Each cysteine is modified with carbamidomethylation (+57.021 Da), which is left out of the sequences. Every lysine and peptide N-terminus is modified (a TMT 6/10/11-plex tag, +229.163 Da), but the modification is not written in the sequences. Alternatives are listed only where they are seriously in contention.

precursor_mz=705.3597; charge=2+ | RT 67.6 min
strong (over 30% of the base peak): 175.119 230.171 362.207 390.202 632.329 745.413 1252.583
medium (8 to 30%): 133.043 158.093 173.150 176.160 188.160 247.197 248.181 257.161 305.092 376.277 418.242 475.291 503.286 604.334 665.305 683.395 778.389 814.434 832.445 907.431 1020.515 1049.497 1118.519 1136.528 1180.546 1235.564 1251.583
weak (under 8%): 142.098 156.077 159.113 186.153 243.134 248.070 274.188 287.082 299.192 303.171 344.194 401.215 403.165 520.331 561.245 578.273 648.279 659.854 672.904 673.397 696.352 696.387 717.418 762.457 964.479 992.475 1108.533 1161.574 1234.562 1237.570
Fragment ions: 175.12 y1; 274.19 y2; 418.24 y4; 578.27 y5; 665.31 y6; 778.39 y7; 907.43 y8; 1020.52 y9; 390.20 b1; 503.29 b2; 632.33 b3; 745.41 b4; 832.45 b5; 992.48 b6; 1049.50 b7; 1136.53 b8; 158.09 y1-NH3; 257.16 y2-NH3; 344.19 y3-NH3; 401.22 y4-NH3; 561.25 y5-NH3; 648.28 y6-NH3; 814.43 b5-H2O; 1118.52 b8-H2O; 362.21 a1; 475.29 a2; 604.33 a3; 717.42 a4; 964.48 a6; 1108.53 a8; 696.35 prec-H2O²⁺; 243.13 internal IE; 248.07 internal SC; 287.08 internal SCG-H2O; 305.09 internal SCG; 133.04 Imm-C(cam); 230.17 intact tag
Suggested sequence: CIELSCGSVR
Match confidence: very strong
Elemental formula: C54[13C]4H101N16[15N]O19S2 | Calculated mass: 1408.7006 Da | Precursor error: +3.0 ppm | Cleavages seen: 9 of 9 | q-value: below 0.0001 | Protein: Sodium/potassium-transporting ATPase subunit alpha-2 (Atp1a2, Q6PIE5) | Protein positions: 457-466 | Observed mass: 1408.705 Da

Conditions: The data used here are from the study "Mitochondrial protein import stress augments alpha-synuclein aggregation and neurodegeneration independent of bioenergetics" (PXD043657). Organism: Mus musculus. The sample: material: spinal cord, Triton X-100 insoluble fraction; extract: 0.5% Triton X-100 insoluble fraction. Protein cleavage by trypsin. The peptides were measured on Orbitrap Fusion Lumos.